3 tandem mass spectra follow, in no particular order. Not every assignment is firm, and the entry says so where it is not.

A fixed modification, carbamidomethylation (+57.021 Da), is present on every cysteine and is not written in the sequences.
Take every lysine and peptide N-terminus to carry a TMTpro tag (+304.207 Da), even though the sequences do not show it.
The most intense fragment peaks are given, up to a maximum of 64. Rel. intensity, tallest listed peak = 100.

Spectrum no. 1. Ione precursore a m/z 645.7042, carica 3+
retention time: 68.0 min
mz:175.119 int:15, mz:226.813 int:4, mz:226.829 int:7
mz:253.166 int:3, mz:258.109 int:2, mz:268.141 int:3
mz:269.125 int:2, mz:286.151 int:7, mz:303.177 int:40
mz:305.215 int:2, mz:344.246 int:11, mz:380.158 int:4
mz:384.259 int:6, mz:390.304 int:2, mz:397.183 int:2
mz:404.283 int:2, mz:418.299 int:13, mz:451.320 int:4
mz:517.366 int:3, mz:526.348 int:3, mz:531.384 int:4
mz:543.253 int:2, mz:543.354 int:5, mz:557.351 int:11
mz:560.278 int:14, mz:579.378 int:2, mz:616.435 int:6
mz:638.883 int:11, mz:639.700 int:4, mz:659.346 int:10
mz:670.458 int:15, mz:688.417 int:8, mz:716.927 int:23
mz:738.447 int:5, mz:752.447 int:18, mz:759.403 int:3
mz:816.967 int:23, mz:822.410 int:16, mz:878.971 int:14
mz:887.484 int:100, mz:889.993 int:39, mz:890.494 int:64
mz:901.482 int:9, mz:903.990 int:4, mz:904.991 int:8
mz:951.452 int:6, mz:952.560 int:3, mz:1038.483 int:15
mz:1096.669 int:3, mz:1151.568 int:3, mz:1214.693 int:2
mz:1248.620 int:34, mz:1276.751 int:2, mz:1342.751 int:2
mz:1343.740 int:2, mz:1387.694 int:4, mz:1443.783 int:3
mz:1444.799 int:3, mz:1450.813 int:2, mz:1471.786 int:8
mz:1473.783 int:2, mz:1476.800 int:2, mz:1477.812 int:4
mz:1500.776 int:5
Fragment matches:
- 303.18: y2
- 1248.62: y11
- 716.93: b10^2+
- 816.97: b12^2+
- 752.45: b11^2+
- 822.41: y7
- 670.46: b3-17
- 1038.48: y9
- 175.12: y1
- 560.28: y5
- 418.30: b1
- 638.88: b8^2+
- 344.25: b3^2+
- 557.35: b7^2+
- 659.35: y6
- 688.42: b9^2+
- 286.15: y2-17
- 951.45: y8
- 384.26: b4-17^2+
- 1500.78: y13-17
- 639.70: parent-18^3+
- 531.38: b2
- 1387.69: y12-17
- 759.40: y13^2+
- 1151.57: y10
- 1096.67: b7-17
- 390.30: a1
- 258.11: int EQ
- 305.22: tag ion
- 543.25: y5-17
- 1276.75: b8
Candidate: IIRPLSEYVGAEQR
Chance of being right: 0.99
Mods: only the fixed ones; Error: -0.1 ppm; From protein: Citrate synthase (cit, Q6MK98); Neutral mass: 1934.091 Da; Order not fixed by the main ion series: none

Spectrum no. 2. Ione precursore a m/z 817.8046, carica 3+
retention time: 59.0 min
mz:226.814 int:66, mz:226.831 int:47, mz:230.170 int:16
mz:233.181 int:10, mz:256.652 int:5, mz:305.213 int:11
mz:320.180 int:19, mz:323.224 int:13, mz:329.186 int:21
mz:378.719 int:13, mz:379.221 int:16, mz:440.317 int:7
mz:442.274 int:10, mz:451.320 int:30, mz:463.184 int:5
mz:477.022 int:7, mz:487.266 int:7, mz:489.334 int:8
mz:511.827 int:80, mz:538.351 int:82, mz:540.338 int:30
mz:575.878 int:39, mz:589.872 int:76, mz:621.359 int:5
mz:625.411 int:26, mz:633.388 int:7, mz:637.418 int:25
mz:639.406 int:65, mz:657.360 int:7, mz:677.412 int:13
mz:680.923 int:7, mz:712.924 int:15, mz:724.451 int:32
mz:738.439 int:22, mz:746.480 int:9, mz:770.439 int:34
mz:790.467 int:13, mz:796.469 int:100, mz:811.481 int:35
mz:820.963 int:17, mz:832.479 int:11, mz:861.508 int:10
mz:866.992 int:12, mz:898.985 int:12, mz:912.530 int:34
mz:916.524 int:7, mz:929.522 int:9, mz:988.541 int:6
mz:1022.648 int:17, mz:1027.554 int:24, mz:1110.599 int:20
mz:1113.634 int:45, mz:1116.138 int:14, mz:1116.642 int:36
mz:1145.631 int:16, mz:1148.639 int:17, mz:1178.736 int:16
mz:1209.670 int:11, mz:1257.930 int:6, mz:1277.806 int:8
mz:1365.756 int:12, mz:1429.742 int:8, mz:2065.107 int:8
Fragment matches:
- 796.47: parent-64^3+
- 538.35: y2
- 511.83: b4^2+
- 589.87: b6^2+
- 639.41: b7^2+
- 811.48: y5
- 912.53: y6
- 770.44: b9^2+
- 724.45: y4
- 451.32: y1
- 540.34: b5^2+
- 637.42: y3
- 1027.55: y7
- 1110.60: y8-64
- 820.96: b10^2+
- 1022.65: b4
- 1178.74: b6
- 712.92: b8^2+
- 1365.76: y11-64
- 898.99: b12-18^2+
- 305.21: tag ion
- 1209.67: y9-64
- 1277.81: b7
- 1429.74: y11
- 463.18: int VM[+15.9949]DT
Candidate: KGLDGVVM[+15.9949]DTSSVSK
Chance of being right: 0.99
Mods: oxidation on M8; Error: +1.9 ppm; From protein: Citrate synthase (cit, Q6MK98); Neutral mass: 2450.392 Da; Order not fixed by the main ion series: K1-D4

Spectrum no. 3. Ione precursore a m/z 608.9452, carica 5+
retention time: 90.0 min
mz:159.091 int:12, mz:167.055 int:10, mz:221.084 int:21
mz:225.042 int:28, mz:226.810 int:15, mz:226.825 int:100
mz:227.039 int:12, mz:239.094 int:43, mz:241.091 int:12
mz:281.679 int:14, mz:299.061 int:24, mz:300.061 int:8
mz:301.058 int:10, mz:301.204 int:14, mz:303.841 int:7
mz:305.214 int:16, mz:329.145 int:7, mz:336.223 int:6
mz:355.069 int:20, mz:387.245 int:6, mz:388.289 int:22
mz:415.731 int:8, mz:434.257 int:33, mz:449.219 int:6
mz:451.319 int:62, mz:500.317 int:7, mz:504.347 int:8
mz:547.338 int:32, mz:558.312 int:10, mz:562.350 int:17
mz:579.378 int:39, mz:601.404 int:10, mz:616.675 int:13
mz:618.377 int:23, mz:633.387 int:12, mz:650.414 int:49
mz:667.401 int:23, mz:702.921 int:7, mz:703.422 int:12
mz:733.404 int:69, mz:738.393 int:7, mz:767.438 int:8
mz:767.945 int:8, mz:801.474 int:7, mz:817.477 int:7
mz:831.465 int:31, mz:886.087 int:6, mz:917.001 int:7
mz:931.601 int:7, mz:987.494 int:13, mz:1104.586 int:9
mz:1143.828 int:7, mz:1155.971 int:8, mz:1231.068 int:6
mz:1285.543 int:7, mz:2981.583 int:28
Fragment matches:
- 733.40: b4
- 451.32: y1
- 650.41: y3
- 579.38: y2
- 434.26: b1
- 547.34: b2
- 831.47: b10^2+
- 667.40: b7^2+
- 618.38: b3
- 562.35: y2-17
- 305.21: tag ion
- 281.68: y2-17^2+
- 633.39: y3-17
- 159.09: imm W
- 703.42: b8^2+ M+1
- 504.35: int AK
- 767.95: b9^2+ M+1
- 767.44: b9^2+
- 801.47: int PAKAE
- 702.92: b8^2+
- 329.15: int AEQ
Candidate: EIADPAKAEQWMLDALAQK
Chance of being right: 0.65
Could also be: EIADPAKAEQWMIDALAQK (confidence 0.35)
Neutral mass: 3039.690 Da

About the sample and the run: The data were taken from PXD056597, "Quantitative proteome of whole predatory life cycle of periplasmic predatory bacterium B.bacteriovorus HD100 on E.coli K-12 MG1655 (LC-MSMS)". Taxonomy: Bdellovibrio bacteriovorus HD100. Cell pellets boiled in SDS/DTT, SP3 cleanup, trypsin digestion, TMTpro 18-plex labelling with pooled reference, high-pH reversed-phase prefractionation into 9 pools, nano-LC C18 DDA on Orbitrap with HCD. Digestion protease: trypsin. These spectra were measured on Orbitrap Fusion Lumos.